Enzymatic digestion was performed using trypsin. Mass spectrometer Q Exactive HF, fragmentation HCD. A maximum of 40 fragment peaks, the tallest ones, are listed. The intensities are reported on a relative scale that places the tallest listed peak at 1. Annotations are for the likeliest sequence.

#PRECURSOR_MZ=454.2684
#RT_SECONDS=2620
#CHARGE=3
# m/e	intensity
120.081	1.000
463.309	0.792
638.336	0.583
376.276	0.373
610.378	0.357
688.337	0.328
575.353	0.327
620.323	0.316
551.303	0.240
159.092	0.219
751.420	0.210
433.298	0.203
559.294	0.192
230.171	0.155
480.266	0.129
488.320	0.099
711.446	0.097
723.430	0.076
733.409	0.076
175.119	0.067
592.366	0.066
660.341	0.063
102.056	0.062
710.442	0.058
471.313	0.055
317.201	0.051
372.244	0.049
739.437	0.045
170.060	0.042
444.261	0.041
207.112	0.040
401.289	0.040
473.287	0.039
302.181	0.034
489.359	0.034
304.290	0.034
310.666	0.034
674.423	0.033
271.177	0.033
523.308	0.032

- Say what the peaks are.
  120.081 [F immonium], 230.171 [cleaved tag], 317.201 [b1+], 376.276 [y1+], 463.309 [y2+], 480.266 [b2+], 523.308 [a3+], 551.303 [b3+], 592.366 [y3-H2O+], 610.378 [y3+], 620.323 [b4-H2O+], 638.336 [b4+], 733.409 [b5-H2O+], 751.420 [b5+]

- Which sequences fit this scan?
  [TMT6plex]-SYASLFSK[TMT6plex] (confidence 99%)
Apparently also in the isolation window: [TMT6plex]-DVDEVSSLLR/3 at m/z 454.59, with 175.119 [y1+], 401.289 [y3+], 488.320 [y4+], 559.294 [b3+], 575.353 [y5+], 674.423 [y6+], 688.337 [b4+]